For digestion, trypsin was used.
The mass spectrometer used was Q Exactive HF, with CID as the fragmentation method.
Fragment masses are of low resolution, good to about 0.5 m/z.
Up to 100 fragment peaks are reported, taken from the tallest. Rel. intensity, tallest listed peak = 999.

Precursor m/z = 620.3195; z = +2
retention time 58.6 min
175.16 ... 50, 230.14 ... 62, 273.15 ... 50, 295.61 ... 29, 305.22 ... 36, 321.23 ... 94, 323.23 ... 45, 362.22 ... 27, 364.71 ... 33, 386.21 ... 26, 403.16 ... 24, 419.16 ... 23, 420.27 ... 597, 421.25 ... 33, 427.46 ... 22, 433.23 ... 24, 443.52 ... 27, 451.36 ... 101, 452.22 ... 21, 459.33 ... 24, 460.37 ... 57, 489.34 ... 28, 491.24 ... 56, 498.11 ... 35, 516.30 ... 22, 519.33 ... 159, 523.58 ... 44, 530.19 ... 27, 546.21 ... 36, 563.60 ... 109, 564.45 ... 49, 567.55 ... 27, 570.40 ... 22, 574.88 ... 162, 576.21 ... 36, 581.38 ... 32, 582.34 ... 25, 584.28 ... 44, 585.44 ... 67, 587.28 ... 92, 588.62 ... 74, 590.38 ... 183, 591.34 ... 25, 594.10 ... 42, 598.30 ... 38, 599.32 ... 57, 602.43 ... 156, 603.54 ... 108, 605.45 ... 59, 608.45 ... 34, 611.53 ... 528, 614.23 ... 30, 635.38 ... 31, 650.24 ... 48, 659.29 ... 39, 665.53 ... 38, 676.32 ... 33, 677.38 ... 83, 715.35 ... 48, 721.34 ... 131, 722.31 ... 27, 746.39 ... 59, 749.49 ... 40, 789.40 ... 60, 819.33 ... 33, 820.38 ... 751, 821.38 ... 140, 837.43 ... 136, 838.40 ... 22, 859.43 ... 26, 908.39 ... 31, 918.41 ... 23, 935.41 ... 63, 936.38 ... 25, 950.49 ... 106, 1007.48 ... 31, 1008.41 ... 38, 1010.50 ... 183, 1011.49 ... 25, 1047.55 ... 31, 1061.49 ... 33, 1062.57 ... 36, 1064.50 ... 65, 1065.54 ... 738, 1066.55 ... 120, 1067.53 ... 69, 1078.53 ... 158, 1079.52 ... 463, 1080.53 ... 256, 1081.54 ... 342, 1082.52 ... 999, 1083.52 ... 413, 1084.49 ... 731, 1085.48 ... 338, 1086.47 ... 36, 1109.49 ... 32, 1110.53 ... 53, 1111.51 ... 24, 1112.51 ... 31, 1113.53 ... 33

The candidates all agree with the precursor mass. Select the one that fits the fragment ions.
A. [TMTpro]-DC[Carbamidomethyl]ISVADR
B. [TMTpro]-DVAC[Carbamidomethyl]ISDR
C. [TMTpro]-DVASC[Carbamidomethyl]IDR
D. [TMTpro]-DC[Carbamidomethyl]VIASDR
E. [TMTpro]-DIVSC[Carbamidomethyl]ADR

The answer is [TMTpro]-DVASC[Carbamidomethyl]IDR, option C.

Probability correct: 0.99
Fragment matches: 175.16 is y1 | 403.16 is y3 | 650.24 is y5 | 721.34 is y6 | 820.38 is y7 | 420.27 is b1 | 519.33 is b2 | 590.38 is b3 | 677.38 is b4 | 837.43 is b5 | 950.49 is b6 | 1065.54 is b7 | 386.21 is y3-17 | 546.21 is y4-17 | 659.29 is b4-18 | 819.33 is b5-18 | 1047.55 is b7-18 | 491.24 is a2 | 611.53 is parent-18^2 | 421.25 is b1 13C | 591.34 is b3 13C | 722.31 is y6 13C | 821.38 is y7 13C | 838.40 is b5 13C | 1066.55 is b7 13C